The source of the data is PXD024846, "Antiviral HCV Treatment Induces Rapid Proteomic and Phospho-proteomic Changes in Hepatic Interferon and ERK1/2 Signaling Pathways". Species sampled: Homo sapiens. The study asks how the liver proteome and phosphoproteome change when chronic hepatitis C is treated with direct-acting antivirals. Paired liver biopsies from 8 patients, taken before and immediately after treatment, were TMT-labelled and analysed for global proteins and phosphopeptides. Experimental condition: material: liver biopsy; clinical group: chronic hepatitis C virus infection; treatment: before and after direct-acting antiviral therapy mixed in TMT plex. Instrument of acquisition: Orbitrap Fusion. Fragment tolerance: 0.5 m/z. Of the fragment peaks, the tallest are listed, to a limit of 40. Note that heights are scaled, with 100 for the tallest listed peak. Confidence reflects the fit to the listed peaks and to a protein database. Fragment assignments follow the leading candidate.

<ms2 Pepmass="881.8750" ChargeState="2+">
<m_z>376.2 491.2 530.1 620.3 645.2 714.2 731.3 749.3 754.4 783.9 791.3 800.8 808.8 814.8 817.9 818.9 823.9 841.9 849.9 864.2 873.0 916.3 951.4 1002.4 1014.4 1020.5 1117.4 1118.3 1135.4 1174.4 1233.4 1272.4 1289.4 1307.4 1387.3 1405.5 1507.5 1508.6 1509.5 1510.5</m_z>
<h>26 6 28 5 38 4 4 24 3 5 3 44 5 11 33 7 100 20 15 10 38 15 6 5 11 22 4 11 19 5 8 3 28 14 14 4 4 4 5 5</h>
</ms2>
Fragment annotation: 376.2 y1 +K[TMT6plex]; 491.2 y2 +D; 620.3 y3 +E; 749.3 y4 +E; 864.2 y5 +D; 951.4 y6 +S; 1118.3 y7 +S[Phospho]; 1233.4 y8 +D; 1405.5 y10 +GD; 530.1 b3 +[TMT6plex]-QGD; 645.2 b4 +D; 1014.4 b7 +S[Phospho]SD; 1272.4 b9 +EE; 1387.3 b10 +D; 731.3 y4-H2O; 1020.5 y7-H3PO4; 1135.4 y8-H3PO4; 1307.4 y10-H3PO4; 714.2 b5-H3PO4; 916.3 b7-H3PO4; 1174.4 b9-H3PO4; 1289.4 b10-H3PO4; 873.0 p-H2O 2+
Best match: [TMT6plex]-QGDDS[Phospho]SDEEDK[TMT6plex] - highly likely; or [TMT6plex]-QGDDSS[Phospho]DEEDK[TMT6plex] - less likely
These differ only in where the modification sits.
Error: +0.4 ppm | Matched intensity: 56% | Bonds covered: 9 of 10